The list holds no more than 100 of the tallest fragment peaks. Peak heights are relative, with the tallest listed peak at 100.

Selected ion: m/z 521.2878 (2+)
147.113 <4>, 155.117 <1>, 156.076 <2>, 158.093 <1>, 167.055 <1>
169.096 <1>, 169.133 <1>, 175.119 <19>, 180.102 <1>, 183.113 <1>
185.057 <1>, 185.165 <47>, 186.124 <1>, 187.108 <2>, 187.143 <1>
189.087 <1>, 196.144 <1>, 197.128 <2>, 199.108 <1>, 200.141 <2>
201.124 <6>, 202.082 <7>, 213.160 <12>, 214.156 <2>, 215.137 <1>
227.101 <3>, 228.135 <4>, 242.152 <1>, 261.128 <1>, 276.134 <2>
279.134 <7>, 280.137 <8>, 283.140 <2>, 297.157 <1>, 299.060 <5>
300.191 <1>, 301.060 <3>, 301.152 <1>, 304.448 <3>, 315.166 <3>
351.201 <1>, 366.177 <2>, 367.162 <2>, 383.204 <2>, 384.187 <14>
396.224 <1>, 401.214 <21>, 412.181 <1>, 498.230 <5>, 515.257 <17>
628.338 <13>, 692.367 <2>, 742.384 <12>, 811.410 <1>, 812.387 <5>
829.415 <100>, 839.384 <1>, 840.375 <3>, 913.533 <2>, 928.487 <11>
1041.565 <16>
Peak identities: 175.12 [y1 +R]; 401.21 [y3 +PE]; 515.26 [y4 +N]; 628.34 [y5 +L]; 742.38 [y6 +N]; 829.42 [y7 +S]; 928.49 [y8 +V]; 213.16 [b2 +LV]; 300.19 [b3 +S]; 158.09 [y1-NH3]; 383.20 [y3-H2O]; 384.19 [y3-NH3]; 498.23 [y4-NH3]; 811.41 [y7-H2O]; 812.39 [y7-NH3]; 396.22 [b4-H2O]; 185.17 [a2]; 1041.57 [precursor]; 169.10 [internal VS-H2O]; 187.11 [internal VS]; 199.11 [internal PE-CO]; 200.14 [internal NL-CO]; 202.08 [internal SN]; 227.10 [internal PE]; 228.14 [internal NL]; 283.14 [internal VSN-H2O]; 297.16 [internal SNL-H2O]; 301.15 [internal VSN]; 315.17 [internal SNL]
First choice: LVSNLNPER
Assignment confidence: 99%
PTMs: none
Chemical formula: C44H76N14O15
Bonds covered: 7 of 8
Protein match: Polypyrimidine tract-binding protein 1 (PTBP1, P26599)
Protein positions: 366-374
Protein's organism: Homo sapiens
Observed mass: 1040.561 Da
Residues whose order the peaks leave open: P7-E8

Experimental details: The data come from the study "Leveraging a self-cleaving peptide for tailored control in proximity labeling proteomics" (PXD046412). The biological source of the sample is Homo sapiens. Sample details: material: cells; extract: streptavidin pull-down of biotinylated proteins. Protease for the digest: trypsin. Instrument used: Q Exactive HF. Fragment m/z values are singly charged equivalents where a charge could be assigned, and as recorded otherwise.